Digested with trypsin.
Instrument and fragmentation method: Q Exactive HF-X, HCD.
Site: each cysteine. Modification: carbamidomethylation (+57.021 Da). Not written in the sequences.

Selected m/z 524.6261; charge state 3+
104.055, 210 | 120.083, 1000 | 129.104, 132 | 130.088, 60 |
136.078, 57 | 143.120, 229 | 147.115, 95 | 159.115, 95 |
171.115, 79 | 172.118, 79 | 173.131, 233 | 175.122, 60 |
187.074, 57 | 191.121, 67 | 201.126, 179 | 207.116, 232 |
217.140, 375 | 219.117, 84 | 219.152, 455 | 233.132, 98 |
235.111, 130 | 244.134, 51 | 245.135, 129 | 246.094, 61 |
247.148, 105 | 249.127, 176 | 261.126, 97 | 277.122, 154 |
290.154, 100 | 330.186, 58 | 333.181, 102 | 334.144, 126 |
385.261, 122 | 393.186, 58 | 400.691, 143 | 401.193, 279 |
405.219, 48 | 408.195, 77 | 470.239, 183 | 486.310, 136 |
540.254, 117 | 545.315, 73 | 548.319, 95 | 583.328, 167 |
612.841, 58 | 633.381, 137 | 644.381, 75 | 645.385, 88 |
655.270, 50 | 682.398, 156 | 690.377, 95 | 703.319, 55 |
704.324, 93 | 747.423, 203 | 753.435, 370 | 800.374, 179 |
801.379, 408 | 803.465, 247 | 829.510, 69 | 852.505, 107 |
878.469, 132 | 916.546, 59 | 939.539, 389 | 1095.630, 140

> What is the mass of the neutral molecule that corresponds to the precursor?
Taking the proton mass 1.00728 off the m/z and then multiplying by 3 gives 1570.856 Da.

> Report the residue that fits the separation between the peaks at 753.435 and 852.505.
The spacing comes out at 99.070. That corresponds to valine (V), residue mass 99.068.

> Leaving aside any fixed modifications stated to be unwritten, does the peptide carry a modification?
Nope.

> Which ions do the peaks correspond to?
120.083 [immonium F]; 939.539 [y9+]; 753.435 [y7+]; 173.131 [a2+]; 470.239 [y4+]; 201.126 [b2+]; 583.328 [y5+]; 682.398 [y6+]; 1095.630 [y11+]; 129.104 [y1-H2O+]; 334.144 [int FEG]; 852.505 [y8+]; 333.181 [y3+]; 548.319 [y11++]; 147.115 [y1+]; 130.088 [y1-NH3+]; 612.841 [y12++]; 330.186 [b3-H2O+]; 244.134 [int GVS]

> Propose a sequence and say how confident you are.
LSFEGVSVAVLHGEK
Confidence in the match: 99%
Likely interfering peptide: GIMNFTPLR (2+, m/z 524.79): 171.115 [b2+]; 175.122 [y1+]; 385.261 [y3+]; 486.310 [y4+]; 633.381 [y5+]; 747.423 [y6+]; 878.469 [y7+]